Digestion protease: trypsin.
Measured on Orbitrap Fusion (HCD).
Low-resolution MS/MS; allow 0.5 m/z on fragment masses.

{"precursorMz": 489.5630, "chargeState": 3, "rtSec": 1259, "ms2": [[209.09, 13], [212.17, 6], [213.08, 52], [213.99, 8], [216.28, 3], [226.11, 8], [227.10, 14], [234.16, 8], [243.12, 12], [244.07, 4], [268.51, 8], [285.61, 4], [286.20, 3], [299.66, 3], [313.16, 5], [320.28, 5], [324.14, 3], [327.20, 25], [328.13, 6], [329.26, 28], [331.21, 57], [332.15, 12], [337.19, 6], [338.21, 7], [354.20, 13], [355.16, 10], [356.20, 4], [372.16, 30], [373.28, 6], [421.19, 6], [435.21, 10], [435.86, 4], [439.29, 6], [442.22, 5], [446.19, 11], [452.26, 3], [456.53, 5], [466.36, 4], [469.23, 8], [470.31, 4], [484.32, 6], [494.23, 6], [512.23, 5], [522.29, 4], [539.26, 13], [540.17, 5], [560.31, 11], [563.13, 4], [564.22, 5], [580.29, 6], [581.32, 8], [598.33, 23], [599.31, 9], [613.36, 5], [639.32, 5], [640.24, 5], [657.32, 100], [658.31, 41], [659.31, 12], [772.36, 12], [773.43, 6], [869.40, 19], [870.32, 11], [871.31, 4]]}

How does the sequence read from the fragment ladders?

Since the precursor at m/z 489.5630 has charge 3+, its neutral mass is 1465.667 Da.

y series from the C-terminal end, starting value H2O + H+ (19.018):
y2 234.16: +215.14 = a gap that may be K/Q + S, or N + T (this step gives no order)
y3 331.21: +97.05 = P
y4 446.19: +114.98 = D
y5 560.31: +114.12 = N
y6 657.32: +97.01 = P
y7 772.36: +115.04 = D
y8 869.40: +97.04 = P
The gap from the last y ion to the whole peptide (MH+) is 597.27, which corresponds to a gap, left open

b series from the N-terminal end, starting value H+ (1.007):
b2 243.12: +242.11 = a gap that may be E + L/I, or K/Q + N (this step gives no order)
b3 372.16: +129.04 = E
b4 469.23: +97.07 = P
b5 598.33: +129.10 = E

The steps fix <gap 242.11>EPEPDPNDP<gap 215.14>, where a mass stands for residues that they leave open.

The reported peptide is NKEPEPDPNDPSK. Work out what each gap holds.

Gap 242.11 -> NK (242.138)
Gap 215.14 -> SK (215.127)
Its calculated mass is 1465.669 Da, and the precursor gives 1465.667.

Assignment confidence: confident, 99%
Fragment matches:
m/z 234.16: y2
m/z 331.21: y3
m/z 446.19: y4
m/z 560.31: y5
m/z 657.32: y6
m/z 329.26: y6^2+
m/z 772.36: y7
m/z 869.40: y8
m/z 435.21: y8^2+
m/z 243.12: b2
m/z 372.16: b3
m/z 469.23: b4
m/z 598.33: b5
m/z 299.66: b5^2+
m/z 313.16: y3-18
m/z 639.32: y6-18
m/z 539.26: y10-18^2+
m/z 354.20: b3-18
m/z 452.26: b4-17
m/z 580.29: b5-18
m/z 373.28: b3 isotope
m/z 599.31: b5 isotope
m/z 658.31: y6 isotope
m/z 773.43: y7 isotope
m/z 870.32: y8 isotope